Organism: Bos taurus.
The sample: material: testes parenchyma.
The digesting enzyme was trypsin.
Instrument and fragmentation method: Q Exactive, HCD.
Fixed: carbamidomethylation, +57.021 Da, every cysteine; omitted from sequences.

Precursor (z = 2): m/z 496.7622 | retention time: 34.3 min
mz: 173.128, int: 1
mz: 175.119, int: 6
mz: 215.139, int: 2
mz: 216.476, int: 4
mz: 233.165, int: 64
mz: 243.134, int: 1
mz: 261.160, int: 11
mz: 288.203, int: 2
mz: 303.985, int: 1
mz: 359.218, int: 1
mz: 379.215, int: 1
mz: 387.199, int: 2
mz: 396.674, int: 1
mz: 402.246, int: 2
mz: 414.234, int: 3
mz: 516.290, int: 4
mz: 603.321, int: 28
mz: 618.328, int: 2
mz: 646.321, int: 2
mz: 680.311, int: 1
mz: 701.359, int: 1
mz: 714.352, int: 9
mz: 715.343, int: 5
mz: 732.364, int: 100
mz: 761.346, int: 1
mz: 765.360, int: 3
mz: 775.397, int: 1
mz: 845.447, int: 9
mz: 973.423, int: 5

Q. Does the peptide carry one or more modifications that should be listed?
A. No modification to report.

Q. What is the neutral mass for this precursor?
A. A neutral mass of 991.510 Da follows from (m/z − 1.00728) × 2.

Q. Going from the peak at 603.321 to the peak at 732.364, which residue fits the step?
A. Gap 129.043: glutamate (E), residue mass 129.043.

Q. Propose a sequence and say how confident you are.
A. FIESNNLR 99%

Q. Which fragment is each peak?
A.
m/z 732.364: y6
m/z 233.165: a2
m/z 603.321: y5
m/z 261.160: b2
m/z 714.352: y6-H2O
m/z 845.447: y7
m/z 175.119: y1
m/z 715.343: y6-NH3
m/z 516.290: y4
m/z 288.203: y2
m/z 215.139: int. IE-CO
m/z 402.246: y3
m/z 243.134: int. IE